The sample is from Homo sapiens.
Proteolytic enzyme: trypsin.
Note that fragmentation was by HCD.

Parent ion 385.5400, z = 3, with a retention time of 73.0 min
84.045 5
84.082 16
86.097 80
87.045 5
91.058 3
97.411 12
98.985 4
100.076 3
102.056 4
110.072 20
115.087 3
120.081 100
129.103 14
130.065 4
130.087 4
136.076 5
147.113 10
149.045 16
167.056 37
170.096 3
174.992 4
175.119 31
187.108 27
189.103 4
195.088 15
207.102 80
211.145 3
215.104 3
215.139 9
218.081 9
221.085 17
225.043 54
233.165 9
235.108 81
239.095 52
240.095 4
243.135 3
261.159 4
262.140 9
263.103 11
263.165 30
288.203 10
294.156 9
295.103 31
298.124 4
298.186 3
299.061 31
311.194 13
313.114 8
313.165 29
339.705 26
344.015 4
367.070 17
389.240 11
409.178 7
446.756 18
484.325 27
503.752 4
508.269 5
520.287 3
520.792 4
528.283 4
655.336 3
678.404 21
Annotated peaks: 175.119 (y1), 288.203 (y2), 484.325 (y4), 311.194 (y5^2), 678.404 (y6), 339.705 (y6^2), 389.240 (y7^2), 446.756 (y8^2), 520.287 (y9^2), 263.103 (b2), 235.108 (a2), 187.108 (int. DV-CO), 195.088 (int. GH), 211.145 (int. PI), 215.104 (int. DV), 294.156 (int. VGH), 86.097 (imm L/I), 110.072 (imm H), 120.081 (imm F), 520.792 (y9^2+i)
Peptide call: N[Deamidated]FDVGHVPIR [high, 85%]
Mods: deamidation on N1
Mass error: +8.8 ppm
Intensity explained: 47%
Taxon: Homo sapiens
Precursor neutral mass: 1153.598 Da
Residues the ladder does not order: V7-P8